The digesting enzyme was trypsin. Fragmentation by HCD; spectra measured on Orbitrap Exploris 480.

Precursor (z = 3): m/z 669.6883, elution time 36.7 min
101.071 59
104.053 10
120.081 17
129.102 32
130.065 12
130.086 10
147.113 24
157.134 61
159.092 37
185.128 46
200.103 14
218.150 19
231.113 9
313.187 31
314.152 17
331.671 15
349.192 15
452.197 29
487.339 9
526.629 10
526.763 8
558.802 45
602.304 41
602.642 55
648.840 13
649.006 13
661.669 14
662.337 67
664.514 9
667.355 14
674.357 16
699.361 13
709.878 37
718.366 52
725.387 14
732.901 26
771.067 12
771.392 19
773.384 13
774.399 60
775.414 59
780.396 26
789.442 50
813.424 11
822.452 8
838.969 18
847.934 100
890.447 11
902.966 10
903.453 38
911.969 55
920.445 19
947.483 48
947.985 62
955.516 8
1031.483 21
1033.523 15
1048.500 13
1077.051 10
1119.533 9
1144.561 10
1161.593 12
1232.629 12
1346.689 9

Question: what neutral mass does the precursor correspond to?
2006.043 Da [(m/z − 1.00728) × 3].

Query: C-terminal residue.
K (lysine).

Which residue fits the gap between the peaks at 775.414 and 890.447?
It works out to 115.033, which fits aspartate (D) (residue mass 115.027).

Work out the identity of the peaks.
- 147.113: y1
- 218.150: y2
- 349.192: y3
- 452.197: y4
- 662.337: y6
- 331.671: y6²⁺
- 775.414: y7
- 890.447: y8
- 674.357: y12²⁺
- 709.878: y13²⁺
- 774.399: y14²⁺
- 847.934: y15²⁺
- 911.969: y16²⁺
- 947.483: y17²⁺
- 185.128: b2
- 313.187: b3
- 1232.629: b11
- 129.102: y1-H2O
- 130.086: y1-NH3
- 902.966: y16-H2O²⁺
- 157.134: a2
- 200.103: int(AQ)
- 314.152: int(PIC)
- 101.071: imm(Q)
- 104.053: imm(M)
- 120.081: imm(F)
- 947.985: y17²⁺+i

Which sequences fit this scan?
* LAQFEASRLTDLPICMAK (firm)

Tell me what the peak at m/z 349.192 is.
The annotation at m/z 349.192 is y3, which stands for the last 3 residues (MAK), charge 1+.